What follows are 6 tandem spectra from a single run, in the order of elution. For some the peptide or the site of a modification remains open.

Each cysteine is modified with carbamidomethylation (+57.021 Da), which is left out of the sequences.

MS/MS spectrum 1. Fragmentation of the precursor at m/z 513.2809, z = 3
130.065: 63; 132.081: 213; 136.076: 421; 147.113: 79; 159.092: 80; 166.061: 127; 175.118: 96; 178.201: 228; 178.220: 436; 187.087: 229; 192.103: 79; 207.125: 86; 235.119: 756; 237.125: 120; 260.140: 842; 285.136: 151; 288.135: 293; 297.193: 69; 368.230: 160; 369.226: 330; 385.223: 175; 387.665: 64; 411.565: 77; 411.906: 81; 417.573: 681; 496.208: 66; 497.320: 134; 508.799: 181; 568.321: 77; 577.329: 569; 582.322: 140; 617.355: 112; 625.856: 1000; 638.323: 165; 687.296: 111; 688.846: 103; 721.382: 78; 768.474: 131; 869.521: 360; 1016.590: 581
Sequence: TWPHFTATVKPRP
Estimated confidence: very high, 99%
Mods: none; Explained intensity: 66%; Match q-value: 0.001; Measured neutral mass: 1536.821 Da
Interpreted peaks: 159.092 is W immonium, 207.125 is internal PH-CO, 235.119 is internal PH, 260.140 is a2, 285.136 is internal HF, 288.135 is b2, 369.226 is y3, 385.223 is y10+++, 417.573 is y11+++, 497.320 is y4, 508.799 is y9++, 568.321 is y10-H2O++, 577.329 is y10++, 625.856 is y11++, 768.474 is y7, 869.521 is y8, 1016.590 is y9

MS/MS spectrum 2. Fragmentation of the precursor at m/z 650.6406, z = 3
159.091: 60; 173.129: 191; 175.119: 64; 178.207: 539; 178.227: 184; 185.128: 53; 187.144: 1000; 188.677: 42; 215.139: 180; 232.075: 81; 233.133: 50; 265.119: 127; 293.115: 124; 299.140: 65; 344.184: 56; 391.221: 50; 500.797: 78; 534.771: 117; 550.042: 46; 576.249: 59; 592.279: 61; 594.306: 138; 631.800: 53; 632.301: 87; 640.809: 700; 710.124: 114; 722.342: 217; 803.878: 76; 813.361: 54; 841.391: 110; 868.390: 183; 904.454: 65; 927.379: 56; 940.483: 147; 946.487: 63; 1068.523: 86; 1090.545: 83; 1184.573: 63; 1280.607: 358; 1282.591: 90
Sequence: TIEYYPN[Deamidated]GGLTKNYCR
Estimated confidence: very high, 99%
Mods: deamidation on N7; Explained intensity: 60%; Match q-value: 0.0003; Measured neutral mass: 1948.900 Da
Interpreted peaks: 175.119 is y1, 187.144 is a2, 215.139 is b2, 265.119 is internal EY-CO, 293.115 is internal EY, 344.184 is b3, 534.771 is y9++, 592.279 is y10++, 631.800 is y11-H2O++, 632.301 is y11-NH3++, 640.809 is y11++, 722.342 is y12++, 803.878 is y13++, 841.391 is y6, 868.390 is y14++, 1068.523 is y9, 1280.607 is y11

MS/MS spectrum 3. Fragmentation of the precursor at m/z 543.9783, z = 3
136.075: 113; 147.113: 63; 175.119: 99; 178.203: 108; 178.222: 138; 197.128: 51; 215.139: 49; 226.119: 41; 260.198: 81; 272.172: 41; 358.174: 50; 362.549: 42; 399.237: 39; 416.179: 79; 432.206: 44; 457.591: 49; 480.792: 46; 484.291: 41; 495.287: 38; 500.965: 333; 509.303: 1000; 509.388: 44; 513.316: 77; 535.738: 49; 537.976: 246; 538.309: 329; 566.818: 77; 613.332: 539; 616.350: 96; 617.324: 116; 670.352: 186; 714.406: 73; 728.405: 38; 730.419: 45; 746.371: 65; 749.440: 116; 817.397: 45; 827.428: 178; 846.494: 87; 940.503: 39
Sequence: ELRVDGPPPRPQLR
Estimated confidence: high, 90%
Mods: none; Explained intensity: 69%; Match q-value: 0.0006; Measured neutral mass: 1628.913 Da
Interpreted peaks: 175.119 is y1, 215.139 is a2, 226.119 is internal PQ, 399.237 is b3, 480.792 is y8++, 484.291 is internal LRVD, 500.965 is y13+++, 509.303 is y9++, 513.316 is y4, 537.976 is precursor-H2O+++, 538.309 is precursor-NH3+++, 566.818 is y10++, 613.332 is b5, 616.350 is y11++, 670.352 is b6, 728.405 is b13++, 749.440 is y6-NH3, 846.494 is y7-NH3

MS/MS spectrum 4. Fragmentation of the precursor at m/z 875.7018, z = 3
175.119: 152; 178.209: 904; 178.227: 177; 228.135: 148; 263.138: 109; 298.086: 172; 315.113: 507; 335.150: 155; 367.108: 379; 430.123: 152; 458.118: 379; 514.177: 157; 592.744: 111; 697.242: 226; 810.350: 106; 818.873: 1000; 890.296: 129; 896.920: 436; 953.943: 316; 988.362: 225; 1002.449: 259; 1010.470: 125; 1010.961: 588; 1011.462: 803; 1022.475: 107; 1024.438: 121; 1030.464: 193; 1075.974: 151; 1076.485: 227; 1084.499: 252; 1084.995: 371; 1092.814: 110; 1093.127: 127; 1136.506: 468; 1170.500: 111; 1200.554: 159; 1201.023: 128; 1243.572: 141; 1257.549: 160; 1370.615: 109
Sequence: no peptide assigned
Measured neutral mass: 2624.084 Da

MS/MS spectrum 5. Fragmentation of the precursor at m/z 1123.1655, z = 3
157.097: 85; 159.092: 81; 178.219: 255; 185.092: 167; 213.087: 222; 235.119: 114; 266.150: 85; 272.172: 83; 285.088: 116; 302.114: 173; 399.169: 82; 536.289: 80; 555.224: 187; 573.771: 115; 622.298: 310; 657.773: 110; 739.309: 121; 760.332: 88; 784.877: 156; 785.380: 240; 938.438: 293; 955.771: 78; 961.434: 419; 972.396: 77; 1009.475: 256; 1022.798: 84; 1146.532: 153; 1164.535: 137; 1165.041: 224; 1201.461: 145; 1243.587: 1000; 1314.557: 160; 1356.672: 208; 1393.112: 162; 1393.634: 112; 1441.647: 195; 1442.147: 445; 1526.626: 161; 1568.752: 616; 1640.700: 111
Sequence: WDPSPPACEPSSCTNLPDIPHASWETYPR
Estimated confidence: high, 90%
Mods: only the fixed ones; Explained intensity: 75%; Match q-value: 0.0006; Measured neutral mass: 3366.475 Da
Interpreted peaks: 157.097 is internal PS-CO, 159.092 is W immonium, 185.092 is internal PS, 213.087 is internal DP, 235.119 is internal PH, 266.150 is internal PPA, 272.172 is y2, 302.114 is b2, 399.169 is b3, 536.289 is y4, 555.224 is internal PPACE, 573.771 is y9++, 622.298 is y10++, 784.877 is y13++, 785.380 is y13++ 13C, 938.438 is y7, 1009.475 is y8, 1022.798 is y27+++, 1146.532 is y9, 1164.535 is y20++, 1165.041 is y20++ 13C, 1243.587 is y10, 1356.672 is y11, 1393.112 is y24++, 1441.647 is y25++, 1442.147 is y25++ 13C, 1568.752 is y13

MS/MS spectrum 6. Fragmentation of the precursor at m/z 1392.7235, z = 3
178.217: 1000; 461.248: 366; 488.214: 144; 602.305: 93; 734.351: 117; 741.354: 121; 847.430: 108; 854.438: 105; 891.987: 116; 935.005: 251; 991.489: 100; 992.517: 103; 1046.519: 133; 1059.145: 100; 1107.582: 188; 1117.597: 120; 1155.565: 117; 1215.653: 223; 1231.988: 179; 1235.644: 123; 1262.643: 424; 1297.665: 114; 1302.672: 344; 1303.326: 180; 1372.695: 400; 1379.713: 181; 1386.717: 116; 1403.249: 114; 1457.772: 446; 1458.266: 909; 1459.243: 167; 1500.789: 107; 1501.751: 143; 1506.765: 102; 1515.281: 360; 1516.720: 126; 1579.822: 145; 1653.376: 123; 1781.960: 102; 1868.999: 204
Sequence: LGTPDFQLFKN[Deamidated]GVAQEPVHLDSPAIKHQFLLTGDTQGR
Estimated confidence: high, 90%
Mods: deamidation on N11; Explained intensity: 62%; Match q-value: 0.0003; Measured neutral mass: 4175.149 Da
Interpreted peaks: 461.248 is y4, 488.214 is internal PDFQ, 734.351 is y7, 741.354 is b7-H2O, 847.430 is y8, 854.438 is b8-H2O, 935.005 is y17++, 992.517 is y18++, 1107.582 is y10, 1117.597 is y20++, 1215.653 is y22++, 1235.644 is y11, 1262.643 is b11, 1372.695 is y12, 1379.713 is y25++, 1386.717 is precursor-H2O+++, 1457.772 is y27++, 1458.266 is y27++ 13C, 1500.789 is y13, 1506.765 is y28-NH3++, 1515.281 is y28++, 1781.960 is y16, 1868.999 is y17

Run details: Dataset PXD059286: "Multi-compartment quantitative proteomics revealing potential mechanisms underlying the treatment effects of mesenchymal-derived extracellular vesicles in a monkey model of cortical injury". Source organism: Macaca mulatta. The sample: material: depleted plasma; health: cortical injury of primary motor cortex; time: 14 days after injury (before second infusion). Proteolytic enzyme: trypsin. MS instrument: Orbitrap Fusion Lumos | fragmentation: HCD.